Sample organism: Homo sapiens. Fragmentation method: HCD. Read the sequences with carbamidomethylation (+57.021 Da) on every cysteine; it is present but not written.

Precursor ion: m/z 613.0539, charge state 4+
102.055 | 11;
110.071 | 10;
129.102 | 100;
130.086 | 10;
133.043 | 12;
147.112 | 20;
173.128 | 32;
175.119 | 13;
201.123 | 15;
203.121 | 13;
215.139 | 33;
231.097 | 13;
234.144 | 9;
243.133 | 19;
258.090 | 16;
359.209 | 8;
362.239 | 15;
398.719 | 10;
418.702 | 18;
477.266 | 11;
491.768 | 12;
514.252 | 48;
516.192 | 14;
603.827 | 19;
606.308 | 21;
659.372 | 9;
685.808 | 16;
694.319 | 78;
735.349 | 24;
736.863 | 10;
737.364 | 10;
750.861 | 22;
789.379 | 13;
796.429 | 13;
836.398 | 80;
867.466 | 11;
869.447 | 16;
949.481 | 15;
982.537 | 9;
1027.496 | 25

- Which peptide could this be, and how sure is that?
  KMVKQPCPSESDIITEEDKSK
Confidence: almost certain, 99%
Next best: none

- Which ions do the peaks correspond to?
  102.055 Imm-E, 129.102 y1-H2O, 130.086 y1-NH3, 133.043 Imm-C(cam), 147.112 y1, 215.139 int IT, 231.097 int TE, 234.144 y2, 258.090 int PC, 359.209 b3, 362.239 y3, 418.702 y7 2+, 477.266 y4, 516.192 int PSESD, 606.308 y5, 685.808 b12-NH3 2+, 694.319 b12 2+, 735.349 y6, 750.861 b13 2+, 789.379 y14 2+, 836.398 y7, 949.481 y8

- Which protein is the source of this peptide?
  PC4 and SFRS1-interacting protein (PSIP1, O75475), residues 198 to 218.

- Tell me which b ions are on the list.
  b3, b12 and b13.

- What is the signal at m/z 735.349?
  Peak at m/z 735.349, assigned y6: the last 6 residues (EEDKSK), charge 1+.